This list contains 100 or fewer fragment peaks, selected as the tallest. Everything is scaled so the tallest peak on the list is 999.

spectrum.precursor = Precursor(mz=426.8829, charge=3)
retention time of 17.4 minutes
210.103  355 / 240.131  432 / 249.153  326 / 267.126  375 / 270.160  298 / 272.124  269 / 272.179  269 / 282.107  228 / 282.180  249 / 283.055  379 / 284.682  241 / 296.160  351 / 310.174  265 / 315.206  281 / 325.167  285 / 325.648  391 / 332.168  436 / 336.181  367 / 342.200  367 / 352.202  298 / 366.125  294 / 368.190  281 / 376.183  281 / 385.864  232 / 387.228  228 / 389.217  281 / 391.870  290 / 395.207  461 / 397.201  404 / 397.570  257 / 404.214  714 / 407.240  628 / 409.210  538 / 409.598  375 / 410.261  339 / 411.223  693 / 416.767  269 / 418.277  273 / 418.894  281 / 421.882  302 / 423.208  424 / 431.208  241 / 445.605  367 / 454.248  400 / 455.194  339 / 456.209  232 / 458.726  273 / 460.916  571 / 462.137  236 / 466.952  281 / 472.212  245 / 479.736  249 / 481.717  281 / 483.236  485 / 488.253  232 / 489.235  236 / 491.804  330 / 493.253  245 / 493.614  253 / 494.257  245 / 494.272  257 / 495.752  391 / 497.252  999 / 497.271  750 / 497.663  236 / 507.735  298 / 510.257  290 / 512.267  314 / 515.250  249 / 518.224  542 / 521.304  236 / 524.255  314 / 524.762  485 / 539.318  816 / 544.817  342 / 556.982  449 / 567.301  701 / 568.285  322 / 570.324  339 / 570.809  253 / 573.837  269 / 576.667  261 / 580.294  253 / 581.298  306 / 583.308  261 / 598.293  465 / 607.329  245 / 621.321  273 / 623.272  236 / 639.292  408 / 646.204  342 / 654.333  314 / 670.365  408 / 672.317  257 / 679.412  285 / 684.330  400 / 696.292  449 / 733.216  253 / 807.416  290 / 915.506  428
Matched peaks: 310.174 [y2 +YK], 411.223 [y3 +T], 539.318 [y4 +K], 270.160 [y4^2+], 670.365 [y5 +M], 807.416 [y6 +H], 404.214 [y6^2+], 497.252 [y7^2+ +W], 472.212 [b4], 521.304 [y4-H2O], 395.207 [y6-H2O^2+], 488.253 [y7-H2O^2+]
Candidates:
#1 DGLWHMKTYK (confidence 0.99)
Mods: none
Molecular formula: C59H87N15O15S
Theoretical neutral mass: 1277.6227 Da
Precursor mass error: +3.3 ppm
Share of listed intensity explained: 16%
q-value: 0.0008
Precursor neutral mass: 1277.627 Da
Residues whose order the peaks leave open: D1-L3, Y9-K10

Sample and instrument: This one is from Mus musculus. Sample conditions: material: pancreas; extract: endogenous peptide extract. These are peptides measured without any protease digest. The data come from timsTOF HT.